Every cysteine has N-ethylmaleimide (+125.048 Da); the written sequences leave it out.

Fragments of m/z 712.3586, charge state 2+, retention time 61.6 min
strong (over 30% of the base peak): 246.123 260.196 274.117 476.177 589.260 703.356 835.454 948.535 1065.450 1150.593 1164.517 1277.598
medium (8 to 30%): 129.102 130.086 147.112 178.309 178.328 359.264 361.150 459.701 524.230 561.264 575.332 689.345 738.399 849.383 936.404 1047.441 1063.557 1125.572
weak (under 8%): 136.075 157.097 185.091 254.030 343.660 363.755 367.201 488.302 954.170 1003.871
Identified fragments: no assignments
Likeliest peptide: none found
Neutral mass: 1422.703 Da

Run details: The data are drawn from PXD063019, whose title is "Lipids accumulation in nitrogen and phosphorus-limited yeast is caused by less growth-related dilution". Organisms in this study: Yarrowia lipolytica and Rhodotorula toruloides. Recorded for this sample: strain: IFO0880; material: cells; method: label-free data-dependent acquisition, Orbitrap Fusion Lumos. Digestion protease: trypsin. Ion dissociation was performed by HCD.